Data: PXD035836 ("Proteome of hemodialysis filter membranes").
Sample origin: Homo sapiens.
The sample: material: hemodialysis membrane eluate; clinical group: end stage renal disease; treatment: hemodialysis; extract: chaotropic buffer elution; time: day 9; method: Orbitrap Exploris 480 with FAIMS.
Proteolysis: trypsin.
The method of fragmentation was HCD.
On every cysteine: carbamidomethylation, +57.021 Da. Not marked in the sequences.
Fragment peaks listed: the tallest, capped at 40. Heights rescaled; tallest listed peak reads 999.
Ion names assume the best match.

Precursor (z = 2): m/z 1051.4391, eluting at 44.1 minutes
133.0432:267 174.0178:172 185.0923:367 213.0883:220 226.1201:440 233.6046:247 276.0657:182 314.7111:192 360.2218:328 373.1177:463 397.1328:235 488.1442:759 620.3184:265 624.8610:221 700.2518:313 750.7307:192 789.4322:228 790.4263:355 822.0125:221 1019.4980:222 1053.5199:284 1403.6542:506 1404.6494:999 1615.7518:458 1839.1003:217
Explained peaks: C(cam) immonium = 133.0432, a2 = 185.0923, b2 = 213.0883, y3 = 360.2218, b3 = 373.1177, b4 = 488.1442, y7 = 789.4322, y12 = 1403.6542
Possible peptides:
* DPCDPNPCQNDGICVNVK (probable, 90%)
Formula: C83H132N26O32S3 | Precursor error: -1.3 ppm | Explained intensity: 38% | Bonds covered: 6 of 17 | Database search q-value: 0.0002 | Taxon: Homo sapiens | Precursor neutral mass: 2100.864 Da